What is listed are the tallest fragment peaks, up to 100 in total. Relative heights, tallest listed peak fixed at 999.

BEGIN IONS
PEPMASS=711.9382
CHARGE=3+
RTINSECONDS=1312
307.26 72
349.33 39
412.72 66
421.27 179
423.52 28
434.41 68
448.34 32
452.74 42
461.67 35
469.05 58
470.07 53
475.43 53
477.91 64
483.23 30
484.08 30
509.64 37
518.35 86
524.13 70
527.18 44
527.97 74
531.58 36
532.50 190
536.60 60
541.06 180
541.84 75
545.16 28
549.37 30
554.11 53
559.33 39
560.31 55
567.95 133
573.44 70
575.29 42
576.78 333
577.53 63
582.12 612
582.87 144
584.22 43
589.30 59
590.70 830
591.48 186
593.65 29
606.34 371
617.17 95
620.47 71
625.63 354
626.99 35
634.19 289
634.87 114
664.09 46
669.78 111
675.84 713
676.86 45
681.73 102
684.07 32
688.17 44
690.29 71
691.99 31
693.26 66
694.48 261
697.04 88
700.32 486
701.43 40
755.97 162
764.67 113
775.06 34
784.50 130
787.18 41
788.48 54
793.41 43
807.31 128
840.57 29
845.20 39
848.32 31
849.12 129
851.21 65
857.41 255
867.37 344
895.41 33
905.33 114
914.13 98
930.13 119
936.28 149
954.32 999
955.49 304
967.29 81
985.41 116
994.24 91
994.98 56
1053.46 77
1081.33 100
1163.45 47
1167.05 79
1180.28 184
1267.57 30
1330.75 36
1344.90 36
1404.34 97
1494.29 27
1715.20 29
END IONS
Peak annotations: y(2) (307.26), y(3) (421.27), y(8) 2+ (477.91), y(9)-H2O 2+ (518.35), y(9) 2+ (527.18), b(8) 2+ (541.06), y(4) (549.37), b(9)-H2O 2+ or b(9)-NH3 2+ (582.12), y(10) 2+ (584.22), y(5)-NH3 (589.30), b(9) 2+ (590.70), y(5) (606.34), b(10)-H2O 2+ or b(10)-NH3 2+ (625.63), b(10) 2+ (634.19), b(5)-H2O (688.17), y(6)-NH3 (690.29), b(12)-H2O 2+ (755.97), b(12) 2+ (764.67), b(13)-H2O 2+ (784.50), b(13) 2+ (793.41), b(6) (807.31), b(14) 2+ (857.41), y(7) (867.37), b(15)-H2O 2+ (905.33), b(15) 2+ (914.13), y(15) 2+ (930.13), y(8) (954.32), y(8) isotope (955.49), b(7) (967.29), b(16)-H2O 2+ (985.41), b(16) 2+ (994.24), y(9) (1053.46), b(8) (1081.33), b(9) (1180.28), b(10) (1267.57)
Putative peptide: C[Carbamidomethyl]DC[Carbamidomethyl]RNTC[Carbamidomethyl]NVSC[Carbamidomethyl]TGQNC[Carbamidomethyl]K [99%]
Molecular formula: C76H128N30O32S5
Monoisotopic mass: 2132.7914 Da
Backbone bonds with an ion: 11 of 16
Protein match: Spider silk-constituting element SpiCE-NMa2A5 (SpiCE-NMa2A5, A0A8X6USZ9)
Protein positions: 50-66
Organism: Nephila pilipes

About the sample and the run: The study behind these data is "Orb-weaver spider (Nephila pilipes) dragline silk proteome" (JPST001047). Sampled organism(s): Nephila pilipes. Recorded for this sample: material: dragline silk. Protein digestion was performed with trypsin. The instrument was LTQ Orbitrap. MS2 resolution: low (0.5 m/z tolerance).